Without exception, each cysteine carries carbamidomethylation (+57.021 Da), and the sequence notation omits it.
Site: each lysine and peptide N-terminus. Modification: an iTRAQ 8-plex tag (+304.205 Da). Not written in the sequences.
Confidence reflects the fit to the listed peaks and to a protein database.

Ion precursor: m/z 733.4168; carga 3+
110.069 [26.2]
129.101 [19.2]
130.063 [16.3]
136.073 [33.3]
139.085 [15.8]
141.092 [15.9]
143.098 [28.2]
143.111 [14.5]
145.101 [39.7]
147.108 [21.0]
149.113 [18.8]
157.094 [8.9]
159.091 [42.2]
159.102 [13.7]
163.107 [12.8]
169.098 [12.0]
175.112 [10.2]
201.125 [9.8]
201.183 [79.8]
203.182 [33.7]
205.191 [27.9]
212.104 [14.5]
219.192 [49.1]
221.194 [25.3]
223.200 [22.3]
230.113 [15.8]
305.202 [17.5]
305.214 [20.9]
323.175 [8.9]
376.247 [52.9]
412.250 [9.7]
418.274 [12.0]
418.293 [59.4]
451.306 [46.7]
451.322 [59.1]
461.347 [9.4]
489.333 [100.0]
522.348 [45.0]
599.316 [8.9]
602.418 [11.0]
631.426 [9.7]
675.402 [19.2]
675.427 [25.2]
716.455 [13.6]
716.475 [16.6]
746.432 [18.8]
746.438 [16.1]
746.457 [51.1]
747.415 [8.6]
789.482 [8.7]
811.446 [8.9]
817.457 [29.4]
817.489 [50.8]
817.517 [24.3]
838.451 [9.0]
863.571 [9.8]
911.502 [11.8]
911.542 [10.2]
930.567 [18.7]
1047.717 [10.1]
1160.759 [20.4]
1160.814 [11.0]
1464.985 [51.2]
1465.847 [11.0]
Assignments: 159.091 is imm W | 305.202 is y3^2+ | 305.214 is whole tag | 376.247 is b1 | 451.322 is y1 | 461.347 is a2 | 489.333 is b2 | 522.348 is y2 | 675.402 is b3 | 746.457 is b4 | 817.489 is b5 | 911.502 is y6 | 930.567 is b6
Leading candidate: AIWAALQTQTSNSAK, probability 99%
Mods: only the fixed ones
Backbone bonds with an ion: 10 of 14
Source protein: UDP-glucose glycoprotein glucosyltransferase 1 (UGGT1, A0ABI7YAP5)
Precursor neutral mass: 2197.229 Da
Order not shown by the fragments: Q7-Q9, T10-N12

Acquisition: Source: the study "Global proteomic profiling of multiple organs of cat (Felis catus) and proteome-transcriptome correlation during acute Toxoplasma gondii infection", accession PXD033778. The analysed material came from Felis catus. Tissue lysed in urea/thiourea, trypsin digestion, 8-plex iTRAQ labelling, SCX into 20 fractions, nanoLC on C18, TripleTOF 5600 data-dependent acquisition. Experimental condition: time: 7 days post-infection. The proteins were cleaved with trypsin. The measurements were made on TripleTOF 5600.